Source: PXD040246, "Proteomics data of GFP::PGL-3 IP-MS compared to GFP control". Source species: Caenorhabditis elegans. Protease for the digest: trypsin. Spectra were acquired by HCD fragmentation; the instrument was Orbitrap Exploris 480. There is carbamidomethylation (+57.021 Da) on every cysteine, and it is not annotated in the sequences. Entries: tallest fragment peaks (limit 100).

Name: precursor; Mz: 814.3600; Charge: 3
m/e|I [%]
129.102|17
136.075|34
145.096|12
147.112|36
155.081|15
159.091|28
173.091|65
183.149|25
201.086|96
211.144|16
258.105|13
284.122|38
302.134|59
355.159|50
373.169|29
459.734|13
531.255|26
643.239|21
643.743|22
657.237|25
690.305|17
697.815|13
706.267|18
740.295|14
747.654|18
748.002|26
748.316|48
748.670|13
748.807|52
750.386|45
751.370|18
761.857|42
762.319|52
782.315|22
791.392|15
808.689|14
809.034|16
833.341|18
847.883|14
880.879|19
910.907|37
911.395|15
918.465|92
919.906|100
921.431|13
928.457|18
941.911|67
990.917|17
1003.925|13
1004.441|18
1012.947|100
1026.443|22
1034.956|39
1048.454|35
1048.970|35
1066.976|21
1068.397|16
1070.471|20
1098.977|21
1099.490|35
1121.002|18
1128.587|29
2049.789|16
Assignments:
ion	m/z
y(1)	147.112
y(6)	750.386
y(8)	918.465
y(8)²⁺	459.734
y(10)	1128.587
y(18)²⁺	941.911
y(19)²⁺	1034.956
y(20)²⁺	1070.471
y(21)²⁺	1121.002
b(2)	201.086
b(3)	302.134
b(4)	373.169
y(1)-H2O	129.102
y(19)-NH3²⁺	1026.443
b(3)-H2O	284.122
b(4)-H2O	355.159
a(2)	173.091
precursor-NH3³⁺	808.689
int. PL-CO	183.149
int. PL	211.144
Y immonium	136.075
W immonium	159.091
Assignment: AETAWGSGDATPMPLPAPTNQYK plus a calcium ion in place of two protons (+37.947 Da), site not determined (0.40); another sequence or form (0.60)